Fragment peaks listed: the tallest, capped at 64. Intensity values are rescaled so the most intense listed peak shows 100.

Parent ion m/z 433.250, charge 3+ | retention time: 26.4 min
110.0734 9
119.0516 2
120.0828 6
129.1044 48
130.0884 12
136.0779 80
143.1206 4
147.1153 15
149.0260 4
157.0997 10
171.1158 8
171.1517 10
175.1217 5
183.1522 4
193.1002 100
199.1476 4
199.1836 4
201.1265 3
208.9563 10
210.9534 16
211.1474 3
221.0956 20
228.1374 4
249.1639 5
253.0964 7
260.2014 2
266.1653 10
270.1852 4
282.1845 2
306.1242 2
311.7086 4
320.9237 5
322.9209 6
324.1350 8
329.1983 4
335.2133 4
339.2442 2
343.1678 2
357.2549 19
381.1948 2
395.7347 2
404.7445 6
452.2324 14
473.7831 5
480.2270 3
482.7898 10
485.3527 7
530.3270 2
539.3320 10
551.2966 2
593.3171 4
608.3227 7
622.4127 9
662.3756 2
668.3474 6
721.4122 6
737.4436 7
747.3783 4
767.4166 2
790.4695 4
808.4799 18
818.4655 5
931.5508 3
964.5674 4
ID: GYLGVADHKPLK
Match probability: 0.99
Lower-ranked matches: none found
Theoretical neutral mass: 1296.7190 Da; Matched intensity: 78%; Backbone bonds with an ion: 9 of 11; From protein: Alpha-N-acetylgalactosaminide alpha-2,6-sialyltransferase 5 (ST6GALNAC5, Q9BVH7); Position in protein: 79-90; Measured neutral mass: 1296.728 Da
Fragment ions: 147.1153 is y1, 260.2014 is y2, 357.2549 is y3, 485.3527 is y4, 622.4127 is y5, 311.7086 is y5^2+, 737.4436 is y6, 808.4799 is y7, 404.7445 is y7^2+, 964.5674 is y9, 482.7898 is y9^2+, 539.3320 is y10^2+, 221.0956 is b2, 129.1044 is y1-H2O, 130.0884 is y1-NH3, 339.2442 is y3-H2O, 790.4695 is y7-H2O, 395.7347 is y7-H2O^2+, 473.7831 is y9-H2O^2+, 530.3270 is y10-H2O^2+, 193.1002 is a2, 143.1206 is internal-LG-CO, 157.0997 is internal-GV, 171.1158 is internal-LG, 183.1522 is internal-PL-CO, 211.1474 is internal-PL, 228.1374 is internal-GVA, 253.0964 is internal-DH, 266.1653 is internal-HK, 270.1852 is internal-LGV, 324.1350 is internal-ADH, 343.1678 is internal-GVAD, 381.1948 is internal-DHK, 452.2324 is internal-ADHK, 110.0734 is imm. H, 136.0779 is imm. Y

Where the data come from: The sample material stems from Homo sapiens. Tandem mass spectra were obtained by HCD.